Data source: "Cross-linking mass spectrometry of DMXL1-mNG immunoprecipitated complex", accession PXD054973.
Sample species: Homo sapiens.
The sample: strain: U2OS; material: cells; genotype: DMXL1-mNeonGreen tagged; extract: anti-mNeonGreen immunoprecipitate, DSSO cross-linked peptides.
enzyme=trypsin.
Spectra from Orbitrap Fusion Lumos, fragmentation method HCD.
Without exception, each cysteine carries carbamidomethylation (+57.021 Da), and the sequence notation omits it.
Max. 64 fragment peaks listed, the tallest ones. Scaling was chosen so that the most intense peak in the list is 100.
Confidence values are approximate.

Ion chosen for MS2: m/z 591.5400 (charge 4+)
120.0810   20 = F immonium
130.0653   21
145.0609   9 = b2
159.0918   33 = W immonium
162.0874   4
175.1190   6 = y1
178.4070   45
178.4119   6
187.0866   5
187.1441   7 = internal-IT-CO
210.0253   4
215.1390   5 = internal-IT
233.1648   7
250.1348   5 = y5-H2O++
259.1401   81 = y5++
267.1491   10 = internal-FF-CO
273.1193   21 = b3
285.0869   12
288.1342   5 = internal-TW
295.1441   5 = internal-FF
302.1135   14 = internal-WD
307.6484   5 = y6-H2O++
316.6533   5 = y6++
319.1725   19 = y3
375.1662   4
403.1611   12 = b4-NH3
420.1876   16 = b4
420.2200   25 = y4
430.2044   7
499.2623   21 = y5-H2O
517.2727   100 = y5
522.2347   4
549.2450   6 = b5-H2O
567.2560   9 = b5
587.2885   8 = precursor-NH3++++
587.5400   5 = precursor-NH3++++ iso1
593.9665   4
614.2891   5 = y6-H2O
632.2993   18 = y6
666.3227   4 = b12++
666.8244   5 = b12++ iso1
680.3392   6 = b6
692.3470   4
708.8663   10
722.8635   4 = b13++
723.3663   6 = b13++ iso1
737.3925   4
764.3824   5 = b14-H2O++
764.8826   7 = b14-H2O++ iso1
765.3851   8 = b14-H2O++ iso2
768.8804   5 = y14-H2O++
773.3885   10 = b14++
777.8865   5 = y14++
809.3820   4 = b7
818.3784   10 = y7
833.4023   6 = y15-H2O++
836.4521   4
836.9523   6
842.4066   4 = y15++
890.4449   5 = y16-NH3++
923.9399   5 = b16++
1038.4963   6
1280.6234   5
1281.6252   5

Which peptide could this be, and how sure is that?
SGQFFLESIAHNITWDPTGSR - 99%

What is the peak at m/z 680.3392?
The ion b6 gives the peak at m/z 680.3392; it corresponds to the first 6 residues (SGQFFL), charge 1+.

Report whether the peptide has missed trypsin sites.
Zero.

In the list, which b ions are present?
b2, b3, b4, b5, b6, b7, b12, b13, b14 and b16.